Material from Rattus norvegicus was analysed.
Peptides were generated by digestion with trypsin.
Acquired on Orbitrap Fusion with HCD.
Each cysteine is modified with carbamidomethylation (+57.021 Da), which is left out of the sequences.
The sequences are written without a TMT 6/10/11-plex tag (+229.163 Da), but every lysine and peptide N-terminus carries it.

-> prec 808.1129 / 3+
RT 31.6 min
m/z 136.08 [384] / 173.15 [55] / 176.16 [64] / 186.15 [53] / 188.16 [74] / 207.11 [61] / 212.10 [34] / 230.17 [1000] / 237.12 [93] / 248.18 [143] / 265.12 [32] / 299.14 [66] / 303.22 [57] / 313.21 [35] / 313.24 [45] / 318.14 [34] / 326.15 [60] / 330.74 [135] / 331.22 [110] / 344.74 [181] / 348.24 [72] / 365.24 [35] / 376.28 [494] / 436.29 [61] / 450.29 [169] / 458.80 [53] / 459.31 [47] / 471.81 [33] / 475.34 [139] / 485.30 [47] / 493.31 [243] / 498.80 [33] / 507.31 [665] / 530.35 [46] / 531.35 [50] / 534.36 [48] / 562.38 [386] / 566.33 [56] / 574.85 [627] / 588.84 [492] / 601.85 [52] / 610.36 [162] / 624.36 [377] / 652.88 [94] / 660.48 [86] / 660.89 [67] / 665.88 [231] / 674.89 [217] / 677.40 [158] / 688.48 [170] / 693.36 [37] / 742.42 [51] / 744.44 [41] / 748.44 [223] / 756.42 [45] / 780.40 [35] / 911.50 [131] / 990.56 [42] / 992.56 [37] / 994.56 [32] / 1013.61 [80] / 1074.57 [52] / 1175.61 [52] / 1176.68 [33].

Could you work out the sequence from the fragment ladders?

Precursor m/z = 808.1129, charge = 3+, neutral mass = 2421.317 Da.

The y series goes from the C-terminus, and its starting value is water plus a proton (19.018):
y1 376.28: +357.26 = K(+229.16)
y2 475.34: +99.06 = V
y3 562.38: +87.04 = S
y4 677.40: +115.02 = D
y5 748.44: +71.04 = A
y6 911.50: +163.06 = Y
y7 1074.57: +163.07 = Y
y8 1175.61: +101.04 = T
Delta (MH+ - last y): 1246.71 = residues not identified by this step

b ladder, starting at 1.007 for a proton, read from the N-terminus:
b1 331.22: +330.21 = T with the terminal +229.16
b2 688.48: +357.26 = K(+229.16)
b 1013.61: +325.13 = residues not identified by this step
b 1176.68: +163.07 = Y

b 1176.68 plus y 1175.61 differs from the neutral mass plus two protons by 71.04 = A

From these steps alone: TK[gap 325.13]YATYYADSVK.

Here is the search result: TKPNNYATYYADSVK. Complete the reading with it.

PNN accounts for the 325.13 gap (calc. 325.139).
Calculated mass 2421.315 Da; observed 2421.317 Da.

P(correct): 0.99
Fragment ions:
376.28 y1+
475.34 y2+
562.38 y3+
677.40 y4+
748.44 y5+
911.50 y6+
1074.57 y7+
1175.61 y8+
331.22 b1+
688.48 b2+
344.74 b2++
450.29 b4++
1013.61 b5+
507.31 b5++
1176.68 b6+
588.84 b6++
624.36 b7++
674.89 b8++
756.42 b9++
498.80 b5-NH3++
665.88 b8-H2O++
303.22 a1+
660.48 a2+
212.10 int(PN)
237.12 int(TY-CO)
265.12 int(TY)
326.15 int(PNN)
136.08 immonium Y
230.17 intact tag